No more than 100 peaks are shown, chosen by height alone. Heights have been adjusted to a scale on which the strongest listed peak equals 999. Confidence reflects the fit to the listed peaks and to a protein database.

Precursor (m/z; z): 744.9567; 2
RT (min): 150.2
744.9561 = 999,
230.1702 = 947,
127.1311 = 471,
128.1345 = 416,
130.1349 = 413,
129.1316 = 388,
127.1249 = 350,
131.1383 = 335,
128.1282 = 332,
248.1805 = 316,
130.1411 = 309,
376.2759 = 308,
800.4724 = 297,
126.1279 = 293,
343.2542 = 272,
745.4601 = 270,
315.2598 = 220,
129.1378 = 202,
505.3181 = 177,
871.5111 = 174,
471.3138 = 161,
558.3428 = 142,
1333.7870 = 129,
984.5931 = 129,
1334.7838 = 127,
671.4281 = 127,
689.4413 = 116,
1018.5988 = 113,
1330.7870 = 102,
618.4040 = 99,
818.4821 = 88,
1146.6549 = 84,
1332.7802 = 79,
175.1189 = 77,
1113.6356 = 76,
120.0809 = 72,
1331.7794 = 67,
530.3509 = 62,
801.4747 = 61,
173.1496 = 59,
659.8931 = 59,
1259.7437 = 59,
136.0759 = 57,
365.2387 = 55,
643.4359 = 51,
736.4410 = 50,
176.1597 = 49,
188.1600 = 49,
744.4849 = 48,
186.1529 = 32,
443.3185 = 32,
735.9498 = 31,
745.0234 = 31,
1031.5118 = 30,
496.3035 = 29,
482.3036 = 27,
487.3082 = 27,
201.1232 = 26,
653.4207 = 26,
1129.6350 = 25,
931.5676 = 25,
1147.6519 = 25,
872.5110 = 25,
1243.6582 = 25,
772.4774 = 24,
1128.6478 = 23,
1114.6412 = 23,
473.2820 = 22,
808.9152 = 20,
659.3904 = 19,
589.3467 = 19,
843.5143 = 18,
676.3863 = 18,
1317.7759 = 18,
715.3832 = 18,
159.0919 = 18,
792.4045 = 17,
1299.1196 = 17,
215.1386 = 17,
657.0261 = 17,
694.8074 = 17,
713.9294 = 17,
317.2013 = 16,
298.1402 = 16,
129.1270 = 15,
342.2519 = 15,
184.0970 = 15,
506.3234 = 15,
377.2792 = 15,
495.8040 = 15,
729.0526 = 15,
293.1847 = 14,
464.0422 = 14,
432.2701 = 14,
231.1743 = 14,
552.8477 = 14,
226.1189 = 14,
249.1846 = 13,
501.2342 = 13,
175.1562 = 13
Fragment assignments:
- 376.2759: y1+
- 505.3181: y2+
- 618.4040: y3+
- 689.4413: y4+
- 818.4821: y5+
- 931.5676: y6+
- 1018.5988: y7+
- 1146.6549: y8+
- 343.2542: b1+
- 471.3138: b2+
- 558.3428: b3+
- 671.4281: b4+
- 800.4724: b5+
- 871.5111: b6+
- 984.5931: b7+
- 1113.6356: b8+
- 487.3082: y2-H2O+
- 1128.6478: y8-H2O+
- 1129.6350: y8-NH3+
- 653.4207: b4-H2O+
- 315.2598: a1+
- 443.3185: a2+
- 530.3509: a3+
- 643.4359: a4+
- 772.4774: a5+
- 843.5143: a6+
- 735.9498: precursor-H2O++
- 736.4410: precursor-NH3++
- 744.9561: precursor++
- 201.1232: int(SL)
- 230.1702: tag ion
- 126.1279: reporter ion
- 127.1249: reporter ion
- 127.1311: reporter ion
- 128.1282: reporter ion
- 128.1345: reporter ion
- 129.1270: reporter ion
- 129.1316: reporter ion
- 129.1378: reporter ion
- 130.1349: reporter ion
- 130.1411: reporter ion
- 131.1383: reporter ion
- 231.1743: tag ion isotope
- 377.2792: y1+ isotope
- 506.3234: y2+ isotope
- 745.4601: precursor++ isotope
- 801.4747: b5+ isotope
- 872.5110: b6+ isotope
- 1114.6412: b8+ isotope
- 1147.6519: y8+ isotope
Best match: [+229.1629]-LQSLEAIEK[+229.1629]
Conf.: 99%
Alternatives: nothing close
Modifications: a TMT 6/10/11-plex tag on the N-terminus and a TMT 6/10/11-plex tag on K9 | Elemental formula: C61[13C]8H119N13[15N]2O20 | Calculated mass: 1487.8965 Da | Precursor mass error: +1.6 ppm | Matched intensity: 81% | Bonds covered: 8 of 8 | From protein: Filamin A-interacting protein 1-like (FILIP1L, Q4L180) | Taxon: Homo sapiens | Neutral mass: 1487.899 Da | Residues whose order the peaks leave open: none

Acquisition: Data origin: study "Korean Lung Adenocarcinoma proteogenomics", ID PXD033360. The sample was taken from Homo sapiens. Experimental condition: material: lung tissue; clinical group: never-smoker lung adenocarcinoma without EGFR or ALK alteration; extract: tryptic peptides, high-pH reversed-phase fraction, global proteome; fraction: 23. Digestion was done with trypsin. These are HCD spectra acquired on Q Exactive.